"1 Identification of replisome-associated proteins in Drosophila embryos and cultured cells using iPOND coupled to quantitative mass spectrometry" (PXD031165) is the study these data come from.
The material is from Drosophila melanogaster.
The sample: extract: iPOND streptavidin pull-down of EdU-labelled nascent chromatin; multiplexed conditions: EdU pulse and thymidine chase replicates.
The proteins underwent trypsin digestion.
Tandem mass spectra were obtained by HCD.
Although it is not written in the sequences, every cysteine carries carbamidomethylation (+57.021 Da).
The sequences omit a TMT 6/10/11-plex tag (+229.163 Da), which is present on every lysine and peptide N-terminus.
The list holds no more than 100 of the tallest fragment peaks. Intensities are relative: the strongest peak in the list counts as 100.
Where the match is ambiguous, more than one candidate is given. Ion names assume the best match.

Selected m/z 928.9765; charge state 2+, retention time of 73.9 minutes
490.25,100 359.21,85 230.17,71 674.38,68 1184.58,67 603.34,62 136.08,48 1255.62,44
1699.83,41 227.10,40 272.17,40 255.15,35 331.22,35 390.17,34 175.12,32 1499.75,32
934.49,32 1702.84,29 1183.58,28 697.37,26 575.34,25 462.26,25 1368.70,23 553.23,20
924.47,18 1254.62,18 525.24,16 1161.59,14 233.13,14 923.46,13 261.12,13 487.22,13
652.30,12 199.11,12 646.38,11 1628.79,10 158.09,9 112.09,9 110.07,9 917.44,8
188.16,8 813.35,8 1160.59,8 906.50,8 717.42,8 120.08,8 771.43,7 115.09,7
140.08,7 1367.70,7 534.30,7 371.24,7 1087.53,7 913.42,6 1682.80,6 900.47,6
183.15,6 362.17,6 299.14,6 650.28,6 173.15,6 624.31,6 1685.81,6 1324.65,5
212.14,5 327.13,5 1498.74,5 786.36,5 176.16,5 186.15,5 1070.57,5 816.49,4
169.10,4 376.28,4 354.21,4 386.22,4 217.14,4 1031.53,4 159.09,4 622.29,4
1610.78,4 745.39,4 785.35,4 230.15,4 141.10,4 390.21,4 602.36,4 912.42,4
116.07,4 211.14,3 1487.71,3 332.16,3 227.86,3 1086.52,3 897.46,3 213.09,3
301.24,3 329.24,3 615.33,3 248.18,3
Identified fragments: 490.25 -> b2, 359.21 -> b1, 230.17 -> cleaved tag, 674.38 -> b4, 603.34 -> b3, 136.08 -> imm. Y, 227.10 -> int(PE), 272.17 -> y2, 255.15 -> y2-NH3, 331.22 -> a1, 390.17 -> int(YPE), 175.12 -> y1, 934.49 -> b6, 1183.58 -> y9, 697.37 -> y5, 575.34 -> a3, 462.26 -> a2, 553.23 -> int(YPEY), 1254.62 -> y10, 233.13 -> int(PY-CO), 923.46 -> y7, 261.12 -> int(PY), 487.22 -> int(PYPE), 652.30 -> int(PEYYV), 199.11 -> int(PE-CO), 646.38 -> a4, 158.09 -> y1-NH3, 112.09 -> imm. R-NH3, 813.35 -> int(PYPEYY), 1160.59 -> b8, 906.50 -> a6, 771.43 -> b5, 1367.70 -> y11, 534.30 -> y4, 371.24 -> y3, 299.14 -> int(YY-CO), 650.28 -> int(PYPEY), 327.13 -> int(YY), 1498.74 -> y12, 169.10 -> int(AP), 354.21 -> y3-NH3, 141.10 -> int(AP-CO), 332.16 -> int(APY), 1086.52 -> y8
Candidates: {"EMIAPYPEYYVPR": "99%"}
Chemical formula: C85[13C]4H130N17[15N]O23S; Calculated mass: 1855.9381 Da; Mass error: +0.2 ppm; Cleavages seen: 11 of 12; Observed mass: 1855.938 Da